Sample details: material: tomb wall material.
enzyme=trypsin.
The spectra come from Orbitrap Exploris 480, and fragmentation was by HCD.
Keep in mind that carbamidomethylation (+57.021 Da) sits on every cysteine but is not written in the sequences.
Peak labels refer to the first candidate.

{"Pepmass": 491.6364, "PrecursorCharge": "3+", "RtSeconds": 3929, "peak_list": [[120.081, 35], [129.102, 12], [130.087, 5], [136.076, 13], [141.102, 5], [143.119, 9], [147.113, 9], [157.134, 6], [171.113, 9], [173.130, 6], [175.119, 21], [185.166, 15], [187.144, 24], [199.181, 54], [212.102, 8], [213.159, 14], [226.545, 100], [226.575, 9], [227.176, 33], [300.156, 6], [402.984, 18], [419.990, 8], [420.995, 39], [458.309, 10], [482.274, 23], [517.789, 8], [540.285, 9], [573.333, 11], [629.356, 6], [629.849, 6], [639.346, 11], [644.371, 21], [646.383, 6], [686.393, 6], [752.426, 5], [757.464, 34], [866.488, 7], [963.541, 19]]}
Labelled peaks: 175.119 is y1+, 540.285 is y4+, 639.346 is y5+, 752.426 is y6+, 866.488 is y7+, 963.541 is y8+, 482.274 is y8++, 517.789 is y9++, 227.176 is b2+, 199.181 is a2+
Matches:
* LLLVAPNIVHVER, probability 0.99
Calculated monoisotopic mass: 1471.8875 Da
Mass error: -0.1 ppm
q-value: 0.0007
Precursor neutral mass: 1471.887 Da
Stretches of unproven order: L3-V4, H10-E12